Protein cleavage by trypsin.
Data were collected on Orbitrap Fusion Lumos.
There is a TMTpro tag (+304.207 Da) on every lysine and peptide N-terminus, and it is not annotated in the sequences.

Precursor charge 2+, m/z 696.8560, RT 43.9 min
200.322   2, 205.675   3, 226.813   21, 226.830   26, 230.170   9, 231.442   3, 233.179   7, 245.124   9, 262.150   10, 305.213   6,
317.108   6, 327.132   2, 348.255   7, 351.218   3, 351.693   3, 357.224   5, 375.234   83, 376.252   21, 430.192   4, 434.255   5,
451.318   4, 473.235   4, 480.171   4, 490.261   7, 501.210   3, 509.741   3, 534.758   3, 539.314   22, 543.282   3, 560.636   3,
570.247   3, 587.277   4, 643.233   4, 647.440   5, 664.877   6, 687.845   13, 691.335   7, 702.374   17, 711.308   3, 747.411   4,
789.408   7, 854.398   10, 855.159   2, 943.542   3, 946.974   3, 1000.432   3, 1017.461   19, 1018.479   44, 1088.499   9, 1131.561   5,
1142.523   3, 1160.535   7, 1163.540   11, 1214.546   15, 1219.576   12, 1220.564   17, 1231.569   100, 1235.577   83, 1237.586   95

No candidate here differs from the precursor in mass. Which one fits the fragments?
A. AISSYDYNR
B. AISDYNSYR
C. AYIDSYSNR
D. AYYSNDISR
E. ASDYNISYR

Choice D, AYYSNDISR. Series b and y, matched ions: 2 for A, 2 for B, 4 for C, 12 for D and 2 for E.

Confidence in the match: 0.99
Assigned peaks:
- 245.124: y2-NH3
- 262.150: y2
- 305.213: tag ion
- 317.108: internal SND
- 348.255: a1
- 357.224: y3-H2O
- 375.234: y3
- 376.252: b1
- 430.192: internal SNDI
- 473.235: y4-NH3
- 480.171: internal YSND
- 490.261: y4
- 539.314: b2
- 587.277: y5-NH3
- 687.845: p-H2O++
- 691.335: y6
- 702.374: b3
- 789.408: b4
- 854.398: y7
- 1000.432: y8-NH3
- 1017.461: y8
- 1018.479: b6
- 1131.561: b7